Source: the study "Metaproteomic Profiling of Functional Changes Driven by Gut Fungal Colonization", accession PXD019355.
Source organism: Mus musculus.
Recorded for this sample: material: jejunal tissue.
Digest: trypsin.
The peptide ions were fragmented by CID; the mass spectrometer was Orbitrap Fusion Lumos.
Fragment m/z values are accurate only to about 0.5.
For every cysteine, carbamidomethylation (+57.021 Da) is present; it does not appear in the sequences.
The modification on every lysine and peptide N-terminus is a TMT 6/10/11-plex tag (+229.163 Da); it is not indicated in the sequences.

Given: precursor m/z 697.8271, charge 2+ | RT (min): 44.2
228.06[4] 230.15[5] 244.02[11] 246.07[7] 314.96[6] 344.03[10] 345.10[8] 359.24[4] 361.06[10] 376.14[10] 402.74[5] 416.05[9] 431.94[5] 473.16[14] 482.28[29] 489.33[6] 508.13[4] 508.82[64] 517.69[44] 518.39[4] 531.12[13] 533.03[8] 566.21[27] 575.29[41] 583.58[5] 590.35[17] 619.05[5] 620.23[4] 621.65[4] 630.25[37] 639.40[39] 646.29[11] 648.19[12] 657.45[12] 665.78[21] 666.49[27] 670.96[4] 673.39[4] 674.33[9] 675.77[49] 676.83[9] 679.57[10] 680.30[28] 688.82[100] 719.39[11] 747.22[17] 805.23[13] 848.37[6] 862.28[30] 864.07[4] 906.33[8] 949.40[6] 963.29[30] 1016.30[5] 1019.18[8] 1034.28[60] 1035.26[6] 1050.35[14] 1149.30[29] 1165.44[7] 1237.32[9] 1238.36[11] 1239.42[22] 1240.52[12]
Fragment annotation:
mz,ion
246.07,y2
361.06,y3
533.03,y5
648.19,y6
864.07,y8
359.24,b1
531.12,b3
646.29,b4
747.22,b5
862.28,b6
963.29,b7
1034.28,b8
1149.30,b9
228.06,y2-H2O
344.03,y3-NH3
1019.18,y10-NH3
1016.30,b8-H2O
688.82,precursor-H2O^2+
1035.26,b8 iso1
Best candidate: ETADTDTADQV
Estimated confidence: high
Alternative assignments: none
Calculated mass: 1393.6412 Da | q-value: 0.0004 | From protein: Alpha-actinin-1 (Actn1, Q7TPR4) | Organism: Mus musculus | Residues the ladder does not order: T2-A3, Q10-V11